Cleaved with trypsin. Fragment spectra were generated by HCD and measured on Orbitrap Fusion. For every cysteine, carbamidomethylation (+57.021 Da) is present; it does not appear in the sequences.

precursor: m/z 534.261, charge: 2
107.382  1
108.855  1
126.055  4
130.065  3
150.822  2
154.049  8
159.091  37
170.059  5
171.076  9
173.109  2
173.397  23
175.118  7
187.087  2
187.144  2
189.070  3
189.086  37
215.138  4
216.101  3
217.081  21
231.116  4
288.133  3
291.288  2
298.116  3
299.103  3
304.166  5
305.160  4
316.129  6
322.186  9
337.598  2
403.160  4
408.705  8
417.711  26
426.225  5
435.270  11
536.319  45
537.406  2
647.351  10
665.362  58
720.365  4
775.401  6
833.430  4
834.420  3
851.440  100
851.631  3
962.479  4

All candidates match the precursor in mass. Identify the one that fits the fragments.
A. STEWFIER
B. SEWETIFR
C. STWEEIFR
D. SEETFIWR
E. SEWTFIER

(B)

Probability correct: 0.99
Assigned peaks: {"immonium W": 159.09, "y1": 175.12, "int TI-CO": 187.14, "a2": 189.09, "int TI": 215.14, "b2": 217.08, "int EW-CO": 288.13, "int EW-H2O": 298.12, "y2-NH3": 305.16, "int EW": 316.13, "y2": 322.19, "b3": 403.16, "y6-NH3^2+": 417.71, "y6^2+": 426.23, "y3": 435.27, "y4": 536.32, "y5-H2O": 647.35, "y5": 665.36, "y6-H2O": 833.43, "y6-NH3": 834.42, "y6": 851.44, "y7-H2O": 962.48}